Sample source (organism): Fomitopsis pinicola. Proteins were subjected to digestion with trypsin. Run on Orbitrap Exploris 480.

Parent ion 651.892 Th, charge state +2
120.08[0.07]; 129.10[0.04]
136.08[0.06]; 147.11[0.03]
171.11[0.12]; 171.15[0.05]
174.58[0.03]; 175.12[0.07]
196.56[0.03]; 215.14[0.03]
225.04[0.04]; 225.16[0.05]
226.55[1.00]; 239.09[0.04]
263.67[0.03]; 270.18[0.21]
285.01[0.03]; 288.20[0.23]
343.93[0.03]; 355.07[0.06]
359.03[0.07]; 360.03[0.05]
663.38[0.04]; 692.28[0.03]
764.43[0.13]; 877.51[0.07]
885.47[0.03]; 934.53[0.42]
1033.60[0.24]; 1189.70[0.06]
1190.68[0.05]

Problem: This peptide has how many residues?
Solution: The peptide has 12 residues.

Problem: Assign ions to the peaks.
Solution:
y(1) +R 175.12
y(2) +L 288.20
y(5) +LFD 663.38
y(6) +T 764.43
y(7) +L 877.51
y(8) +G 934.53
y(9) +V 1033.60
y(11) +GV 1189.70
b(2) +IG 171.11
b(3) +V 270.18
imm(F) 120.08

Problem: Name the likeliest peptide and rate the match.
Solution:
- IGVVGLTLFDLR (prob. 0.99)

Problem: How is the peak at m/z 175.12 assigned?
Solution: The peak at m/z 175.12 is assigned to y(1), which represents the last residue (R), charge 1+.